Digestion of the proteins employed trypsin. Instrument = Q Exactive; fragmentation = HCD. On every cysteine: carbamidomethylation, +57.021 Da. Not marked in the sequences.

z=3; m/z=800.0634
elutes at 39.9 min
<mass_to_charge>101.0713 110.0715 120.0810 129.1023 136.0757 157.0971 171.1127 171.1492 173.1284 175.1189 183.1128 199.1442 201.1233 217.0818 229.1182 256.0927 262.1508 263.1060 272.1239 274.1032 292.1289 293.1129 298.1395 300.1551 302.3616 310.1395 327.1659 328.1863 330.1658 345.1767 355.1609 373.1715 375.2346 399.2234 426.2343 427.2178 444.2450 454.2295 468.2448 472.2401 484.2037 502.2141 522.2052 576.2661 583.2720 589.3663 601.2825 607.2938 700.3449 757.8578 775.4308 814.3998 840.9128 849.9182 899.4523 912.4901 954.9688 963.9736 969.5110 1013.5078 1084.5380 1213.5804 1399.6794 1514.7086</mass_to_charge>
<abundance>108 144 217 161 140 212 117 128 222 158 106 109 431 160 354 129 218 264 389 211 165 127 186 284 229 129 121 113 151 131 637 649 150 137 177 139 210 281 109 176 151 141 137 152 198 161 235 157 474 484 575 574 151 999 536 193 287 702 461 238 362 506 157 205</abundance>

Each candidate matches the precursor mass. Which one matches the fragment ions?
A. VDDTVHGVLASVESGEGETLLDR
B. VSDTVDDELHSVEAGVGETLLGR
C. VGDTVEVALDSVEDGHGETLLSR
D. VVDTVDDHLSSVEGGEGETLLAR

C fits best.

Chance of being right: 99%
Ion assignments: imm. H (110.0715) | a2 (129.1023) | b2 (157.0971) | internal-VA (171.1127) | internal-TV-CO (173.1284) | y1 (175.1189) | internal-TV-H2O (183.1128) | internal-TV (201.1233) | internal-DT (217.0818) | internal-VE (229.1182) | internal-GDT-H2O (256.0927) | y2 (262.1508) | b3 (272.1239) | internal-GDT (274.1032) | internal-EVA (300.1551) | internal-VEV (328.1863) | internal-TVE (330.1658) | a4 (345.1767) | b4-H2O (355.1609) | b4 (373.1715) | y3 (375.2346) | internal-VEVA (399.2234) | a5 (444.2450) | b5-H2O (454.2295) | b5 (472.2401) | b6-H2O (583.2720) | y5 (589.3663) | b6 (601.2825) | y11 2+ (607.2938) | b7 (700.3449) | y14 2+ (757.8578) | y7 (775.4308) | y15 2+ (814.3998) | y16-H2O 2+ (840.9128) | y16 2+ (849.9182) | y17 2+ (899.4523) | y8 (912.4901) | y18-H2O 2+ (954.9688) | y18 2+ (963.9736) | y9 (969.5110) | y19 2+ (1013.5078) | y10 (1084.5380) | y11 (1213.5804) | y13 (1399.6794) | y14 (1514.7086)